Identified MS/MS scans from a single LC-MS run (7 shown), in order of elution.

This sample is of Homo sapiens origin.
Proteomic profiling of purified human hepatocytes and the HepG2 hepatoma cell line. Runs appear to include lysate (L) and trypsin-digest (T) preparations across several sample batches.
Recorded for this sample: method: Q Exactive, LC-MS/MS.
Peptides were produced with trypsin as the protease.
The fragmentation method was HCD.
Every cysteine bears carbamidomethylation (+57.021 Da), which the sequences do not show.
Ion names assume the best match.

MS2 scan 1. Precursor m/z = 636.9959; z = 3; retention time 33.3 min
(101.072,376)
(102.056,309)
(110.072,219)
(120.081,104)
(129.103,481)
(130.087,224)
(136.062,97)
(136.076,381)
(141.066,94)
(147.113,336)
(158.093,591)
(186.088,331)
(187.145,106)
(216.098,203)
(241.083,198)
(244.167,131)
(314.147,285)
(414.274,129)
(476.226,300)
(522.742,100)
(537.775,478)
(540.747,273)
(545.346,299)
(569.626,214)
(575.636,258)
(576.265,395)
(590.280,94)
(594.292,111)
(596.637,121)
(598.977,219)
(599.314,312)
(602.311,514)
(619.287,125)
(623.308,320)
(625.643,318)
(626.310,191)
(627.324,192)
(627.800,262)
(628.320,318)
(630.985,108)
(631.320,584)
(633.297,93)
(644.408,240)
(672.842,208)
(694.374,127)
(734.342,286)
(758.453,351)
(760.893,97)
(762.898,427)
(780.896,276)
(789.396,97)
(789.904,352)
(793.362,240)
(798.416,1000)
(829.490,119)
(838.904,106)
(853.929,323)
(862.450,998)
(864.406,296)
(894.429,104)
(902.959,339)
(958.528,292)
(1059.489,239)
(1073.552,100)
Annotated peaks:
101.072,Q immonium
102.056,E immonium
110.072,H immonium
129.103,y1-H2O
130.087,y1-NH3
147.113,y1
158.093,a2
186.088,b2
314.147,b3
476.226,b9 2+
540.747,b10 2+
545.346,y4
576.265,b11 2+
598.977,y16 3+
599.314,y16 3+ isotope
630.985,prec-H2O 3+
631.320,prec-NH3 3+
633.297,b12 2+
644.408,y5
694.374,y12 2+
758.453,y6
762.898,y13 2+
789.904,y14-NH3 2+
798.416,y14 2+
829.490,y7
853.929,y15-NH3 2+
862.450,y15 2+
958.528,y8
1073.552,y9
Assignment: NAQAHRSADEANVLREK
Confidence: secure
Explained intensity: 58%
Bonds covered: 12 of 16

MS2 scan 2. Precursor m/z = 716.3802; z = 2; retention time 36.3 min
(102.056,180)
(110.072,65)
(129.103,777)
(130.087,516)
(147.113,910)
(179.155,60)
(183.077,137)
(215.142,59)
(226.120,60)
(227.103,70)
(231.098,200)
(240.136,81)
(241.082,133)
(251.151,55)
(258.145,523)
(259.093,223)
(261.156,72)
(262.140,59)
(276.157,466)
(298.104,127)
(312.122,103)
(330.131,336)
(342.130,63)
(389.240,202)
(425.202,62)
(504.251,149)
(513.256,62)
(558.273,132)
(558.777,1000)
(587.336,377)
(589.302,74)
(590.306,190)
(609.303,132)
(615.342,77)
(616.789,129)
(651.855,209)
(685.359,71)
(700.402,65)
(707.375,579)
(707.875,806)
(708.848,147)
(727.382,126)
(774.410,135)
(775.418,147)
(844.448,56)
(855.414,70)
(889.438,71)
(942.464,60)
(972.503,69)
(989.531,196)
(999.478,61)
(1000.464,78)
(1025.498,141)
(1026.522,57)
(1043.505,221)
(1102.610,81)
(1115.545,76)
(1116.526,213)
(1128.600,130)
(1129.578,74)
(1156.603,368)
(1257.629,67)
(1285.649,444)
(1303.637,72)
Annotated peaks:
102.056,a1
129.103,y1-H2O
130.087,y1-NH3
147.113,y1
215.142,internal TL
231.098,a2
241.082,b2-H2O
258.145,y2-H2O
259.093,b2
276.157,y2
312.122,b3-H2O
330.131,b3
389.240,y3
425.202,b4-H2O
513.256,b9-H2O 2+
587.336,y10 2+
651.855,y11 2+
707.375,prec-H2O 2+
707.875,prec-NH3 2+
727.382,b6
844.448,y7-NH3
942.464,b8
972.503,y8-NH3
989.531,y8
1025.498,b9-H2O
1043.505,b9
1102.610,y9
1128.600,a10
1156.603,b10
1285.649,b11
Assignment: EEAIQRQSTLEK
Confidence: secure
Explained intensity: 68%
Bonds covered: 9 of 11

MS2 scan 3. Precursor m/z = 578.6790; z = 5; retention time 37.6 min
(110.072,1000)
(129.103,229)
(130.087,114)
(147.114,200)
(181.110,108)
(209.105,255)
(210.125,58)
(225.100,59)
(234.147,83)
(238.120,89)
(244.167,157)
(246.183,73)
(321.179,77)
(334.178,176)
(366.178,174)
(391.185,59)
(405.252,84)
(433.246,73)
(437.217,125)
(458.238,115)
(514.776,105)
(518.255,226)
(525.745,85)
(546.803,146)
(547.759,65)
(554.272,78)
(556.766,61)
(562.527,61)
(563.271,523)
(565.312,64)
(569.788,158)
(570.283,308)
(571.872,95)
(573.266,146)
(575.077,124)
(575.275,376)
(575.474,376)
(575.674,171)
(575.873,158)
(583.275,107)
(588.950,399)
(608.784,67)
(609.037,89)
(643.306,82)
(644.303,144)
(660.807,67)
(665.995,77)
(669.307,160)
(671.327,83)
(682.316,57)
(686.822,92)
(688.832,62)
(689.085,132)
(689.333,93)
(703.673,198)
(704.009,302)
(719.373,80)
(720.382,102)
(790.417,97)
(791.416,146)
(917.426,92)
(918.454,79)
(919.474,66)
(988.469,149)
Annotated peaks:
110.072,H immonium
129.103,y1-H2O
130.087,y1-NH3
147.114,y1
181.110,a2
209.105,b2
225.100,internal HS
234.147,y2
321.179,y3
391.185,y7 2+
458.238,y4
518.255,y14 3+
563.271,b10 2+
573.266,y5
575.077,prec-H2O 5+
575.275,prec-NH3 5+
575.474,prec-NH3 5+ isotope
575.674,prec-NH3 5+ 2nd isotope
575.873,prec-NH3 5+ 3rd isotope
588.950,y16 3+
644.303,y6
669.307,b12 2+
703.673,b19 3+
704.009,b19 3+ isotope
Assignment: HASLRQTESDPDADRTTLNHADHSSK
Confidence: probable
Explained intensity: 58%
Bonds covered: 10 of 25

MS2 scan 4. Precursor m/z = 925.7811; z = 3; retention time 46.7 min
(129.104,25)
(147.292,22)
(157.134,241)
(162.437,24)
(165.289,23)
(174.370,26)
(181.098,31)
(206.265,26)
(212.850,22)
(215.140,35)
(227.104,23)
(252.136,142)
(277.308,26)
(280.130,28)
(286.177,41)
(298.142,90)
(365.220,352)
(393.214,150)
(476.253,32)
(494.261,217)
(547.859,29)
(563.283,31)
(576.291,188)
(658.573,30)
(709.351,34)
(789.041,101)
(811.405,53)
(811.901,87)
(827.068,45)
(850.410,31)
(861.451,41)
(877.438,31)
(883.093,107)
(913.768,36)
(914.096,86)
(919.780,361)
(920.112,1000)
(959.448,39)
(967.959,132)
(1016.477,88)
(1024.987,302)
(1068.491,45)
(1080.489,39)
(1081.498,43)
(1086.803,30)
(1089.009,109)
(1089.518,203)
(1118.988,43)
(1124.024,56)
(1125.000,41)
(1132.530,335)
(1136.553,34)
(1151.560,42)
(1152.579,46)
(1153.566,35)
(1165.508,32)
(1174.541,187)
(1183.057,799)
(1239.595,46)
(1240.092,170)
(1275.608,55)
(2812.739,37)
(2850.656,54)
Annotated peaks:
129.104,y1-H2O
215.140,internal IT
227.104,b2
280.130,b3-H2O
286.177,internal AIT
298.142,b3
393.214,b4-H2O
494.261,b5-H2O
709.351,b7-H2O
811.405,y15 2+
811.901,y15 2+ isotope
850.410,y24 3+
861.451,y8
919.780,prec-H2O 3+
920.112,prec-NH3 3+
959.448,y18-NH3 2+
967.959,y18 2+
1016.477,y19-NH3 2+
1024.987,y19 2+
1080.489,y20-NH3 2+
1089.009,y20 2+
1089.518,y20 2+ isotope
1124.024,y21-NH3 2+
1132.530,y21 2+
1136.553,y11
1174.541,y22-NH3 2+
1183.057,y22 2+
1239.595,y23 2+
Assignment: EPAITSQNSPEAREESTSSGNVSNRK
Confidence: probable
Explained intensity: 66%
Bonds covered: 10 of 25

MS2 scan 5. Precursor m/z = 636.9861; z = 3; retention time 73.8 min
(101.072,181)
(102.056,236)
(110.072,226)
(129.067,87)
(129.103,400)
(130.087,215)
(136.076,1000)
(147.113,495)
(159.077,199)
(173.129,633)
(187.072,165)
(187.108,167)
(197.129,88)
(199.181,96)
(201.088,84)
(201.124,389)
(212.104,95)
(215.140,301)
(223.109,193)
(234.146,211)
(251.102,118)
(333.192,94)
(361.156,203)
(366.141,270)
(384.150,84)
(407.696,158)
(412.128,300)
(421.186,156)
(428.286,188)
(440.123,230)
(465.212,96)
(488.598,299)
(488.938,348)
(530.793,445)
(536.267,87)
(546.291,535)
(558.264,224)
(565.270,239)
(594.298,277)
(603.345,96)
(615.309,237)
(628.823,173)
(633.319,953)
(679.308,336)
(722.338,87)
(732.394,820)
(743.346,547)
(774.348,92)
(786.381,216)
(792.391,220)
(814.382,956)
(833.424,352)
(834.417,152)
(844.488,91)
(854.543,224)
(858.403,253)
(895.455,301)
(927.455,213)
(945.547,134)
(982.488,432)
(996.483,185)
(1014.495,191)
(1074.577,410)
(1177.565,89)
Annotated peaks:
101.072,Q immonium
129.067,internal GA
129.103,y1-H2O
130.087,y1-NH3
136.076,Y immonium
147.113,y1
159.077,internal AN[Deamidated]-CO
173.129,internal LS-CO
187.072,internal AN[Deamidated]
187.108,internal VS
201.124,internal LS
212.104,internal PN
223.109,internal SY-CO
234.146,y2
251.102,internal SY
407.696,b9 2+
546.291,y5
558.264,b5
615.309,y6-H2O
633.319,y6
732.394,y7
743.346,b8
814.382,b9
895.455,y8
982.488,y9
996.483,b11-H2O
1014.495,b11
1177.565,b12
Assignment: RSQAN[Deamidated]GAGALSYVSPNTSK
Confidence: probable
Runners-up: RSQ[Deamidated]ANGAGALSYVSPNTSK, outside chance
Positional isomers that this scan does not fully resolve.
Explained intensity: 58%
Bonds covered: 10 of 18

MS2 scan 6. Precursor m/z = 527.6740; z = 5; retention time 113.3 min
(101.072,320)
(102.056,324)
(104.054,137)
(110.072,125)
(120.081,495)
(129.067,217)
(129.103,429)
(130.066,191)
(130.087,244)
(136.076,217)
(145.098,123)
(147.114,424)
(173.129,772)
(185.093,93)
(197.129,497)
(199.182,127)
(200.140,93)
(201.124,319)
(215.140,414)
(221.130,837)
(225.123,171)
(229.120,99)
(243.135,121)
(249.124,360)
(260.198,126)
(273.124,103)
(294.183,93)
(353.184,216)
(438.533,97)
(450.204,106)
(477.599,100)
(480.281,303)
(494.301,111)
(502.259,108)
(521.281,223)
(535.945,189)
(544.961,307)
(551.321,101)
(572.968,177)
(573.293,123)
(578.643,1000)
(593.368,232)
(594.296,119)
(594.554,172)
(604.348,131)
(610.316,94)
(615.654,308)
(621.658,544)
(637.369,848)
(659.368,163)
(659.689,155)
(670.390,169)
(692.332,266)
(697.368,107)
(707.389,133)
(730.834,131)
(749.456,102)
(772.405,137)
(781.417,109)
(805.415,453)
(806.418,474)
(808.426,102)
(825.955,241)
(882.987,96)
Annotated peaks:
101.072,Q immonium
102.056,a1
104.054,M immonium
129.103,y1-H2O
130.087,y1-NH3
147.114,y1
215.140,a2
225.123,b2-H2O
243.135,b2
353.184,b3-H2O
477.599,y12 3+
480.281,y7 2+
521.281,y13 3+
544.961,y14 3+
578.643,y15 3+
621.658,y16 3+
697.368,y18 3+
707.389,y12-NH3 2+
781.417,y13 2+
808.426,y14-NH3 2+
Assignment: EIQSSNLETAMSVIGDRRSREQK
Confidence: probable
Explained intensity: 36%
Bonds covered: 9 of 22

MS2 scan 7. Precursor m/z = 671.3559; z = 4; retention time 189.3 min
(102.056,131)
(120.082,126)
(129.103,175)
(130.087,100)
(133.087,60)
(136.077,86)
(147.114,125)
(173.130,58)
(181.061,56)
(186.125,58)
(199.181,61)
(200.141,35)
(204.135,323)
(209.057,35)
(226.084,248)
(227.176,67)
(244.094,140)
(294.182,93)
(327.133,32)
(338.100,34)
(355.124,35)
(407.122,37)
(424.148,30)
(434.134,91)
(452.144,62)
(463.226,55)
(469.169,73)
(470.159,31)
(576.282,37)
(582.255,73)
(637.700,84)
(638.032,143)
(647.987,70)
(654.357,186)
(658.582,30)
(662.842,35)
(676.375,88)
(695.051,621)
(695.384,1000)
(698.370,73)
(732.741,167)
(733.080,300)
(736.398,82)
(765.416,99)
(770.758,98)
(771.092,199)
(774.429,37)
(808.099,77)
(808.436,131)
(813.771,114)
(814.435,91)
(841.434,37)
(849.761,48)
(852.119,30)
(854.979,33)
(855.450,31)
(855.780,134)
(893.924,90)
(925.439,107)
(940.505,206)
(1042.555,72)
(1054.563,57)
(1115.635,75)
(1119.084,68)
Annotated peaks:
102.056,a1
129.103,y1-H2O
130.087,y1-NH3
147.114,y1
186.125,y2-H2O
204.135,y2
226.084,b2-H2O
244.094,b2
355.124,b3-H2O
469.169,b4-H2O
470.159,b4-NH3
576.282,b10-H2O 2+
582.255,b5-H2O
637.700,y16 3+
638.032,y16 3+ isotope
695.051,y18 3+
695.384,y18 3+ isotope
732.741,y19 3+
733.080,y19 3+ isotope
770.758,y20 3+
771.092,y20 3+ isotope
813.771,y21 3+
Assignment: ENENIGDQLRQLQIQVRESIDGK
Confidence: probable
Explained intensity: 59%
Bonds covered: 7 of 22